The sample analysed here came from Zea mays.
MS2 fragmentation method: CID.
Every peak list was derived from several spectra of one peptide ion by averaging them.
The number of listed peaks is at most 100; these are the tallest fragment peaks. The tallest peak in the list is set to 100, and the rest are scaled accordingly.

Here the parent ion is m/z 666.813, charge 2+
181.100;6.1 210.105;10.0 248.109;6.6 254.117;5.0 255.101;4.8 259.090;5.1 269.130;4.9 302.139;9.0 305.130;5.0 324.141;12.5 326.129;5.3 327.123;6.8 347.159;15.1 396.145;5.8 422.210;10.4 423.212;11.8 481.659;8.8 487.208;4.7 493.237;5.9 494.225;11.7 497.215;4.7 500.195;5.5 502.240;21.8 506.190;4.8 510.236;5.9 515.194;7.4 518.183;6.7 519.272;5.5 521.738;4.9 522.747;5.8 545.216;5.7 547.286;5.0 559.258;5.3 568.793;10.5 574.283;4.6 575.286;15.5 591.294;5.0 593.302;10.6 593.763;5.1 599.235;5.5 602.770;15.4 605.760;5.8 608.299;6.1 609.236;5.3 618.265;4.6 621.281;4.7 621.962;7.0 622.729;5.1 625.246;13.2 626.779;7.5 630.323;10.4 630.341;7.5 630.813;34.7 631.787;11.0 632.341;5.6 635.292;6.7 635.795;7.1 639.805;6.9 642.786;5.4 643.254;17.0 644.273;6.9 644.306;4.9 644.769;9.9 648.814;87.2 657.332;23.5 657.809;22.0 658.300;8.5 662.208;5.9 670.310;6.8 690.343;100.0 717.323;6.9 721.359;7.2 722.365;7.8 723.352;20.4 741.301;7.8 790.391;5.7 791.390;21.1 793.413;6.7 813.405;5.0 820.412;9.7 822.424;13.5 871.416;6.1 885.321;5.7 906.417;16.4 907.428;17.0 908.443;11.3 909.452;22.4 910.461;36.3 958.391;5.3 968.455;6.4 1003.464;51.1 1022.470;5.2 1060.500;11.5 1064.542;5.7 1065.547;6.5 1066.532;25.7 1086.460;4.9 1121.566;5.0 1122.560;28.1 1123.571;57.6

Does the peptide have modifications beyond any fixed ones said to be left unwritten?
Modifications to report: none.

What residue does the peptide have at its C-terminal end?
R = arginine.

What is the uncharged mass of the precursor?
First m/z − 1.00728, then × 2: 1331.611 Da.

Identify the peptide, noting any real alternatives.
AGSGGPDTPVFGDR
Chance of being right: 99%

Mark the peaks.
255.101	b4-H2O
327.123	int GGPD
347.159	y3
493.237	y9-H2O++
494.225	y4
502.240	y9++
521.738	y10-H2O++
559.258	y11++
575.286	y5-H2O
593.302	y5
593.763	y12-H2O++
602.770	y12++
625.246	b8-H2O
643.254	b8
690.343	y6
791.390	y7
906.417	y8
907.428	y8 M+1
908.443	y8 M+2
1003.464	y9
1060.500	y10

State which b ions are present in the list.
b8.